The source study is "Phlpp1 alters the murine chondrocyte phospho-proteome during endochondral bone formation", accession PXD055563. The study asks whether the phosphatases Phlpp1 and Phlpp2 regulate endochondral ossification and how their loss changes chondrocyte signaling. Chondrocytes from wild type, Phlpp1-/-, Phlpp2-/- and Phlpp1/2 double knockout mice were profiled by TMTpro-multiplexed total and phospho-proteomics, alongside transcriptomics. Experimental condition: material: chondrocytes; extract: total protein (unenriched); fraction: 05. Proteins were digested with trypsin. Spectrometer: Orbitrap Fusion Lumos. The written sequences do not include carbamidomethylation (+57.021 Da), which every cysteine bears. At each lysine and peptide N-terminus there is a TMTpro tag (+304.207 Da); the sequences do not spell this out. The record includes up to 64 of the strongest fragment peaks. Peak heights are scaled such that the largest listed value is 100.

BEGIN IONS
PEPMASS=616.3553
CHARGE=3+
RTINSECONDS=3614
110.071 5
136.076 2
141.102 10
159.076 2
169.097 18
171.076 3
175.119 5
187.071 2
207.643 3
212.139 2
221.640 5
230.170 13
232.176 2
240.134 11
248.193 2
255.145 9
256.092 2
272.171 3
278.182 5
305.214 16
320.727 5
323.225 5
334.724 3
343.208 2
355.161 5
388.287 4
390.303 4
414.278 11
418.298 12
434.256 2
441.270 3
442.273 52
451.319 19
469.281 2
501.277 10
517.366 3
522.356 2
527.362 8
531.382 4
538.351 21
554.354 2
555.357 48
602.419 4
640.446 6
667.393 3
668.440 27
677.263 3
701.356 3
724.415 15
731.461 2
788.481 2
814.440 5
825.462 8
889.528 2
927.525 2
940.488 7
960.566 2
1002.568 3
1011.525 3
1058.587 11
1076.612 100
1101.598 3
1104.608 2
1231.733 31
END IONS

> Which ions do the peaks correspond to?
y1 at 451.319, y2 at 538.351, y3 at 667.393, y4 at 724.415, y5 at 825.462, y6 at 940.488, y7 at 1011.525, b1 at 442.273, b1^2 at 221.640, b2 at 555.357, b2^2 at 278.182, b3 at 668.440, b3^2 at 334.724, a1 at 414.278, a2 at 527.362, a3 at 640.446, int PA-CO at 141.102, int TG at 159.076, int PA at 169.097, int AN[+0.9840] at 187.071, int PAA at 240.134, int PAAN[+0.9840] at 355.161, imm(H) at 110.071, whole tag at 305.214

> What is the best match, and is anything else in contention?
HLIPAAN[+0.9840]TGESK
ID confidence: very strong

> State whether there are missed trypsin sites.
No missed cleavages.

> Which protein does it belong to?
14-3-3 protein epsilon (Ywhae, P62259), residues 107 to 118.

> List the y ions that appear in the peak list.
y1, y2, y3, y4, y5, y6 and y7.

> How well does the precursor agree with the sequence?
Calc. m/z 616.3555, error -0.3 ppm.